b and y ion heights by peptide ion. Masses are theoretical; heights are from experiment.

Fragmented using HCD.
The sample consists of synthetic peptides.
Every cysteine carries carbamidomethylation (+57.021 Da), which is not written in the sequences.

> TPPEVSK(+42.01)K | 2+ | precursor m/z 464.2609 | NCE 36
147.1128   13 [y1];
199.1077   33 [b2];
317.2183   26 [y2];
365.2107   41 [y6²⁺];
404.2504   37 [y3];
413.7371   44 [y7²⁺];
503.3188   32 [y4];
632.3614   21 [y5];
729.4141   100 [y6];
826.4669   3 [y7]

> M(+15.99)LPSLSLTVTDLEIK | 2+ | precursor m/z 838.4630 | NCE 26
147.1128   2 [y1];
260.1969   5 [y2];
261.1267   30 [b2];
358.1795   3 [b3];
389.2395   2 [y3];
445.2115   4 [b4];
502.3235   3 [y4];
558.2956   5 [b5];
617.3505   3 [y5];
645.3276   4 [b6];
708.4033   100 [y13²⁺];
718.3981   10 [y6];
758.4117   2 [b7];
764.9453   2 [y14²⁺];
817.4666   8 [y7];
859.4594   1 [b8];
918.5142   21 [y8];
1031.5983   11 [y9];
1118.6304   29 [y10];
1231.7144   7 [y11];
1318.7465   6 [y12];
1415.7992   59 [y13]

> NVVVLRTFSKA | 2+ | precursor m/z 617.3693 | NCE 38
214.1186   93 [b2];
218.1499   13 [y2];
305.1819   7 [y3];
313.1870   35 [b3];
412.2554   4 [b4];
452.2504   2 [y4];
461.2794   3 [y8²⁺];
510.8137   8 [y9²⁺];
553.2980   3 [y5];
560.3478   2 [y10²⁺];
681.4406   4 [b6];
709.3992   10 [y6];
782.4883   3 [b7];
822.4832   32 [y7];
921.5516   70 [y8];
929.5567   5 [b8];
1016.5887   6 [b9];
1020.6201   100 [y9];
1119.6885   1 [y10]

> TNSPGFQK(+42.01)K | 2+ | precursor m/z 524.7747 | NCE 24
147.1128   6 [y1];
216.0979   66 [b2];
303.1299   38 [b3];
317.2183   6 [y2];
373.7134   33 [y6²⁺];
417.2294   37 [y7²⁺];
445.2769   6 [y3];
474.2509   3 [y8²⁺];
592.3453   8 [y4];
649.3668   17 [y5];
746.4196   100 [y6];
833.4516   62 [y7];
902.4366   2 [b8];
947.4945   1 [y8]

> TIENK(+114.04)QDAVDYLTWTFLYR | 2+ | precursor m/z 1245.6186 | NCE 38
175.1190   32 [y1];
215.1390   19 [b2];
338.1823   21 [y2];
344.1816   11 [b3];
451.2664   15 [y3];
458.2245   9 [b4];
598.3348   26 [y4];
699.3824   50 [y5];
700.3624   18 [b5];
885.4617   39 [y6];
986.5094   56 [y7];
1099.5935   42 [y8];
1262.6569   100 [y9];
1377.6837   92 [y10];
1476.7522   59 [y11];
1547.7893   47 [y12];
1662.8163   49 [y13];
1790.8748   23 [y14]

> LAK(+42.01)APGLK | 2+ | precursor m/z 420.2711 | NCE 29
147.1128   27 [y1];
185.1284   22 [b2];
260.1969   5 [y2];
317.2183   11 [y3];
328.2105   16 [y6²⁺];
355.2340   25 [b3];
363.7291   24 [y7²⁺];
414.2711   100 [y4];
485.3082   57 [y5];
580.3453   10 [b6];
655.4138   83 [y6];
726.4509   88 [y7]

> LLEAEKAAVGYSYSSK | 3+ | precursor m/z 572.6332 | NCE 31
147.1128   11 [y1];
227.1754   51 [b2];
234.1448   13 [y2];
286.1397   1 [y5²⁺];
321.1768   22 [y3];
356.2180   6 [b3];
367.6714   2 [y6²⁺];
427.2551   3 [b4];
484.2402   15 [y4];
556.2977   3 [b5];
571.2722   33 [y5];
573.3137   48 [b11²⁺];
580.8010   19 [y11²⁺];
645.3223   9 [y12²⁺];
680.8408   24 [y13²⁺];
734.3356   15 [y6];
745.3621   100 [y14²⁺];
755.4298   7 [b7];
791.3570   76 [y7];
801.9041   34 [y15²⁺];
826.4669   14 [b8];
890.4254   29 [y8];
961.4625   37 [y9];
1032.4996   41 [y10];
1160.5946   7 [y11];
1289.6372   2 [y12]

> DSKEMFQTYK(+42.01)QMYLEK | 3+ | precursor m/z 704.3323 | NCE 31
147.1128   29 [y1];
203.0663   3 [b2];
276.1554   25 [y2];
296.1258   2 [b5²⁺];
331.1612   3 [b3];
369.6600   3 [b6²⁺];
389.2395   31 [y3];
406.2046   3 [y6²⁺];
433.6893   7 [b7²⁺];
460.2038   19 [b4];
484.2131   3 [b8²⁺];
491.2573   14 [y7²⁺];
552.3028   47 [y4];
572.7890   12 [y8²⁺];
591.2443   40 [b5];
683.3433   50 [y5];
738.3127   34 [b6];
811.4019   72 [y6];
866.3713   21 [b7];
967.4189   12 [b8];
981.5074   100 [y7];
1130.4823   17 [b9];
1144.5707   45 [y8];
1245.6184   29 [y9]

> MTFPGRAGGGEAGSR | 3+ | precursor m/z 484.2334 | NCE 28
175.1190   1 [y1];
233.0954   10 [b2];
390.2096   3 [y4];
487.7418   6 [y11²⁺];
536.2681   100 [y12²⁺];
609.8024   66 [y13²⁺];
660.3262   40 [y14²⁺]

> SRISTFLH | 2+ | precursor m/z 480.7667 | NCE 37
156.0768   100 [y1];
244.1404   4 [b2];
269.1608   8 [y2];
357.2245   1 [b3];
444.2565   2 [b4];
545.3042   17 [b5];
692.3726   39 [b6];
805.4567   15 [b7]

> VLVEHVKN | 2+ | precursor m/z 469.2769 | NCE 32
213.1598   100 [b2];
312.2282   6 [b3];
313.6665   5 [y5²⁺];
360.2242   30 [y3];
363.2007   32 [y6²⁺];
419.7427   51 [y7²⁺];
497.2831   54 [y4];
578.3297   5 [b5];
626.3256   52 [y5];
725.3940   99 [y6];
838.4781   43 [y7]

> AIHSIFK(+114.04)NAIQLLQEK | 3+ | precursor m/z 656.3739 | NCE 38
147.1128   48 [y1];
185.1284   30 [b2];
259.1526   8 [y4²⁺];
276.1554   39 [y2];
322.1874   98 [b3];
404.2140   58 [y3];
409.2194   75 [b4];
456.2585   18 [b7²⁺];
517.2980   96 [y4];
522.3035   49 [b5];
548.7985   12 [b9²⁺];
630.3821   100 [y5];
669.3719   61 [b6];
723.4092   8 [y11²⁺];
758.4407   96 [y6];
871.5247   67 [y7];
911.5098   30 [b7];
942.5618   35 [y8];
1025.5527   11 [b8];
1056.6047   27 [y9];
1096.5898   14 [b9]